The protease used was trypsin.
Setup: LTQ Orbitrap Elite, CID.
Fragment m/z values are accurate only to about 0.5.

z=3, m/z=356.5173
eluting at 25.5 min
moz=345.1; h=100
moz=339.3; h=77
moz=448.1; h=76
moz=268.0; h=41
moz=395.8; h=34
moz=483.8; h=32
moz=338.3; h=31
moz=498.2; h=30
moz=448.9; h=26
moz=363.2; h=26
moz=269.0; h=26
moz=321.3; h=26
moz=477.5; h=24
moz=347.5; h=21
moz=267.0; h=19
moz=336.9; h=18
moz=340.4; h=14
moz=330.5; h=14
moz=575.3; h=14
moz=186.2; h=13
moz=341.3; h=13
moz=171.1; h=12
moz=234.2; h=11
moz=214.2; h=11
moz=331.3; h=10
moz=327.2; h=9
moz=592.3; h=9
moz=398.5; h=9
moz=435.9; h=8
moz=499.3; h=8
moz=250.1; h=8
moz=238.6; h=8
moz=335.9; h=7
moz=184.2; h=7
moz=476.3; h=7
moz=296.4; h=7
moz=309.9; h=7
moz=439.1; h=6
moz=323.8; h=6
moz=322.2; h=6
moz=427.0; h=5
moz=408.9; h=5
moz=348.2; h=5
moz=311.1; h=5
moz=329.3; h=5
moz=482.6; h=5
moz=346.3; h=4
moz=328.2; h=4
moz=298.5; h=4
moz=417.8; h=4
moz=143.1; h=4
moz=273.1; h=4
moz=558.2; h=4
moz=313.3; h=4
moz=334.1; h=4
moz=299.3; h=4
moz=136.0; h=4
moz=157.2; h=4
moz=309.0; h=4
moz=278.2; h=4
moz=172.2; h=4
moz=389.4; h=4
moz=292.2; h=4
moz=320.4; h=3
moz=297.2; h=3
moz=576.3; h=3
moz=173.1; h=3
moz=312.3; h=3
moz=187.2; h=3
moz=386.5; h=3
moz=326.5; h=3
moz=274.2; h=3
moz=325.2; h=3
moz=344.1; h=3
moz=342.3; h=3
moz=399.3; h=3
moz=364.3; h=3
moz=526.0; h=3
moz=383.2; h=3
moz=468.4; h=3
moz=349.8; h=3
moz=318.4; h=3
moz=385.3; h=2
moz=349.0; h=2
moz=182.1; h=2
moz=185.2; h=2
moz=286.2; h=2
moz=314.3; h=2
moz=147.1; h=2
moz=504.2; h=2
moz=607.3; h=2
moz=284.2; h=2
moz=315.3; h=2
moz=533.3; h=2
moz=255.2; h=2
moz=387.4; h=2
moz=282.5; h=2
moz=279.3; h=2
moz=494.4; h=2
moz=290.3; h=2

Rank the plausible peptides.
  NYKDALESK (confidence 0.99)

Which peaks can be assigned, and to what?
147.1: y1 +K; 234.2: y2 +S; 363.2: y3 +E; 476.3: y4 +L; 395.8: y7++ +KDA; 477.5: y8++ +Y; 278.2: b2 +NY; 592.3: b5 +KDA; 136.0: imm. Y; 364.3: y3 isotope